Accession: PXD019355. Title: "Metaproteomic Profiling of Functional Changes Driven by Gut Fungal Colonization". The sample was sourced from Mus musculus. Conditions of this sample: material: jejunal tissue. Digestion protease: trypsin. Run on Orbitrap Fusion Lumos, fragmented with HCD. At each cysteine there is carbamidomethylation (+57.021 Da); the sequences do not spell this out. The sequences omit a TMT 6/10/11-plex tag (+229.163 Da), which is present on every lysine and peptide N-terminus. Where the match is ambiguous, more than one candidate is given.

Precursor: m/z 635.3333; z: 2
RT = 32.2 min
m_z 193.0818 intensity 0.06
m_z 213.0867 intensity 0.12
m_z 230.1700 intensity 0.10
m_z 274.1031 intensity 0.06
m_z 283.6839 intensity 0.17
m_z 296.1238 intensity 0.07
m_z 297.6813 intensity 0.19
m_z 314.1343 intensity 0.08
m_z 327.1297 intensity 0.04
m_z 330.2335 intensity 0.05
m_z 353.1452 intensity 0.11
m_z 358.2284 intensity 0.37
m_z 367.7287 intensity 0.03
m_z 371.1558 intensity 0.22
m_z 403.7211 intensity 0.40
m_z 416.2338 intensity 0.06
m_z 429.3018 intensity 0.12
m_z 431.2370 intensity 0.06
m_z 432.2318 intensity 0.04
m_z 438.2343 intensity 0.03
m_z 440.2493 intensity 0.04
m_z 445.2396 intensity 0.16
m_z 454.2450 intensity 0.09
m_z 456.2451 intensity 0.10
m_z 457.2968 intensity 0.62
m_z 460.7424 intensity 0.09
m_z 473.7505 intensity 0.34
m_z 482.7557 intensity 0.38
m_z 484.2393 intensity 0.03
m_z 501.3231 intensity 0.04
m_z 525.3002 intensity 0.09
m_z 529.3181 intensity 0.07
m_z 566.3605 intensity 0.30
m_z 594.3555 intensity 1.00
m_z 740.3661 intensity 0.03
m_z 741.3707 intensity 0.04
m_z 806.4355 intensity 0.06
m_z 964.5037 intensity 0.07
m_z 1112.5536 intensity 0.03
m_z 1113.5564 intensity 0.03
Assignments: 193.0818: y(2) | 358.2284: b(1) | 457.2968: b(2) | 594.3555: b(3) | 806.4355: b(5) | 403.7211: b(5)++ | 454.2450: b(6)++ | 964.5037: b(7) | 482.7557: b(7)++ | 445.2396: b(6)-H2O++ | 473.7505: b(7)-H2O++ | 330.2335: a(1) | 429.3018: a(2) | 566.3605: a(3) | 213.0867: internal PD | 274.1031: internal DTG | 296.1238: internal PDT-H2O | 314.1343: internal PDT | 371.1558: internal PDTG | 484.2393: internal PDTGI | 230.1700: whole tag
Leading candidate: QVHPDTGISS (prob. 0.99)
Calculated mass: 1268.6564 Da; Mass error: -3.4 ppm; Measured neutral mass: 1268.652 Da; Order taken from the database: P4-D5